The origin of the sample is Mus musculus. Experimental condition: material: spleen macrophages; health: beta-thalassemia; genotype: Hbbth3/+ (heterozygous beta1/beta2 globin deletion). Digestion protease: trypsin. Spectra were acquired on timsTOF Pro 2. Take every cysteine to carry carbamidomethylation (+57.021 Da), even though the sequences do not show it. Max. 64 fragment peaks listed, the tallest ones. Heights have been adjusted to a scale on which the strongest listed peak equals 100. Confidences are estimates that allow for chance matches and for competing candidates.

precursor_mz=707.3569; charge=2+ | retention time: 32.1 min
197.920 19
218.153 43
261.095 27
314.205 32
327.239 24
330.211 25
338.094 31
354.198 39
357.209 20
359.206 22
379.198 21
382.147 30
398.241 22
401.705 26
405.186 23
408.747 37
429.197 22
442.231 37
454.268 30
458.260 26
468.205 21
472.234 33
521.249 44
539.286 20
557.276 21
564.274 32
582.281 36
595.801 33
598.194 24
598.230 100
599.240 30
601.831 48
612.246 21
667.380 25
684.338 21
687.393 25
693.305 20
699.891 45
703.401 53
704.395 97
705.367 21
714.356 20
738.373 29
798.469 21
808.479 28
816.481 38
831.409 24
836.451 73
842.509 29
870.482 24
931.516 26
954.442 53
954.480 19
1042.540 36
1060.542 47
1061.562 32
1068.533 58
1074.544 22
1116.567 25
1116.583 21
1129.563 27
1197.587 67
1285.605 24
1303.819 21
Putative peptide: [-17.0265]-QLEEDIKDLEAK
ID confidence: 0.99
Mods: cyclisation to pyroglutamate on the N-terminus; Calculated monoisotopic mass: 1412.7035 Da; Mass error: -3.0 ppm; Explained intensity: 24%; Bonds covered: 6 of 11; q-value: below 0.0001; Organism: Mus musculus; Neutral mass: 1412.699 Da; Stretches of unproven order: Q1-E3, K7-D8, L9-E10, A11-K12
Ions assigned:
197.920 19 ?
218.153 43 y2
261.095 27 ?
314.205 32 ?
327.239 24 ?
330.211 25 ?
338.094 31 ?
354.198 39 ?
357.209 20 ?
359.206 22 ?
379.198 21 ?
382.147 30 ?
398.241 22 ?
401.705 26 ?
405.186 23 ?
408.747 37 y7²⁺
429.197 22 DLEA internal
442.231 37 ?
454.268 30 ?
458.260 26 ?
468.205 21 ?
472.234 33 ?
521.249 44 ?
539.286 20 ?
557.276 21 ?
564.274 32 ?
582.281 36 ?
595.801 33 ?
598.194 24 ?
598.230 100 b5
599.240 30 ?
601.831 48 ?
612.246 21 ?
667.380 25 ?
684.338 21 ?
687.393 25 ?
693.305 20 b6-H2O
699.891 45 ?
703.401 53 y6
704.395 97 ?
705.367 21 ?
714.356 20 ?
738.373 29 ?
798.469 21 y7-H2O
808.479 28 ?
816.481 38 y7
831.409 24 ?
836.451 73 ?
842.509 29 ?
870.482 24 ?
931.516 26 y8
954.442 53 b8
954.480 19 ?
1042.540 36 y9-H2O
1060.542 47 y9
1061.562 32 ?
1068.533 58 ?
1074.544 22 ?
1116.567 25 ?
1116.583 21 ?
1129.563 27 ?
1197.587 67 ?
1285.605 24 ?
1303.819 21 ?